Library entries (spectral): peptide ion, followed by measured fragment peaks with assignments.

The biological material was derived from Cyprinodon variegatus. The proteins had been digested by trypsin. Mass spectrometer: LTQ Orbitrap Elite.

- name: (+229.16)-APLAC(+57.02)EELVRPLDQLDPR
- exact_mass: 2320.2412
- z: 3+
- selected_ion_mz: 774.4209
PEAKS
112.086[21] imm(R-NH3)
115.086[18]
140.082[26]
158.093[36] y1-NH3
173.150[34]
175.119[258] y1
183.149[31]
186.153[29]
211.144[35]
230.170[451] cleaved tag
251.248[334]
254.161[26] y2-H2O
255.145[115] y2-NH3
255.249[384]
255.261[235]
257.255[127]
257.268[97]
261.269[109]
272.171[999] y2
273.212[108] a1
282.181[19] internal PLA
301.208[102] b1
301.243[62]
329.239[69]
376.275[29]
398.260[24] b2
419.122[22] internal C(+57.02)EE
429.089[42]
433.297[94]
458.280[53]
483.348[19] a3
511.343[29] b3
532.365[43]
559.328[48]
582.380[38] b4
645.449[50]
658.398[42]
700.294[22] internal PLAC(+57.02)EE
760.475[19]
787.439[29]
871.447[20] b6
889.518[49]
902.468[153]
953.507[21] y8
1000.495[50] b7
1015.548[43]
1025.544[60] b16^2+
1050.596[22]
1218.669[43]
1389.796[23]
1390.778[36]
1391.789[78]
1393.785[23]
1538.792[19]
1539.756[40]
1546.909[310]
1677.895[42]
1693.909[63] b13
1749.881[45]
1821.936[20]
1823.958[27]
1892.946[22]
1894.965[62]
2051.075[55]
Certainty: 99%

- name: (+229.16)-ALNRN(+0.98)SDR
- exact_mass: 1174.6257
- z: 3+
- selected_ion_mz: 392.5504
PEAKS
110.072[99]
112.087[168] imm(R-NH3)
115.087[75]
116.071[108]
136.076[96]
158.092[192] y1-NH3
175.119[894] y1
205.640[64]
212.104[82]
230.171[475] cleaved tag
251.248[809]
253.242[500]
254.149[76]
255.110[68]
255.249[999]
255.261[485]
257.255[411]
257.268[264]
259.262[231]
259.275[290]
273.120[105] y2-NH3
273.213[148] a1
296.692[61]
300.204[60]
301.208[669] b1
328.725[55]
342.721[61] b4^2+
344.657[55]
360.153[142] y3-NH3
376.278[127]
377.178[855] y3
386.298[100] a2
402.247[94]
403.157[291]
414.291[231] b2
429.089[441]
438.268[105]
445.769[66]
446.200[142]
457.170[62]
468.276[65]
473.741[82]
482.319[83]
492.204[207] y4
500.341[70] a3
528.336[132] b3
545.362[129]
547.332[158]
572.361[93]
627.318[70]
644.346[60]
702.446[972]
727.477[472]
745.323[155] y6-NH3
782.439[216] b5-NH3
784.650[56]
799.462[425] b5
954.046[59]
1020.527[214]
1040.051[58]
1097.555[55]
1106.180[60]
1125.294[56]
1159.908[62]
Certainty: 99%

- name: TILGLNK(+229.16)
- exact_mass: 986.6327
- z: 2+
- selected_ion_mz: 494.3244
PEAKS
101.070[42]
110.071[20]
142.123[37]
169.133[17]
171.113[44] internal LG
187.144[999] a2
199.180[17]
200.139[17]
215.139[198] b2
226.155[12]
230.170[260] cleaved tag
248.181[13]
251.248[214]
254.150[23]
255.248[221]
255.261[285]
257.255[58]
257.268[96]
259.275[60]
285.228[75]
313.244[10]
330.270[35]
376.276[159] y1
393.234[20]
429.089[24]
445.768[12]
455.261[11]
473.292[45] y2-NH3
489.316[11]
490.319[337] y2
501.289[16]
504.334[11]
567.386[18]
603.402[67] y3
643.397[21] y4-NH3
660.424[384] y4
756.483[10] y5-NH3
773.509[166] y5
Certainty: 99%

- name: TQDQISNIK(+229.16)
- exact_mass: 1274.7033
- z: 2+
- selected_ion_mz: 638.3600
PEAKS
101.070[111] imm(Q)
119.082[577]
133.061[93]
173.150[50]
175.119[58]
186.153[38]
195.077[248]
197.129[84]
202.082[72]
212.103[96] b2-H2O
214.155[47]
216.098[50]
226.082[86]
227.066[161]
230.114[646] b2
230.170[633] cleaved tag
244.093[441]
251.248[657]
253.242[674]
255.249[871]
255.261[519]
257.255[231]
257.268[353]
259.275[295]
267.062[59]
284.088[43]
310.104[69]
312.155[68]
327.130[129] b3-H2O
328.114[97] b3-NH3
331.219[53]
345.141[425] b3
354.141[37]
355.125[93]
357.177[59] internal DQI
359.213[70]
362.168[178]
371.168[43]
372.153[65] internal QDQ
376.276[759] y1
386.260[47]
395.120[53]
403.230[113]
429.090[116]
456.172[45] b4-NH3
473.199[51] b4
489.360[291] y2
499.344[41]
509.284[46]
515.302[46]
603.402[266] y3
614.373[37]
662.320[75]
673.410[70] y4-NH3
689.433[40]
690.435[999] y4
761.381[79]
786.493[38] y5-NH3
803.519[243] y5
914.553[81] y6-NH3
931.578[43] y6
1046.601[131] y7
1118.555[45]
1119.577[125]
Certainty: 99%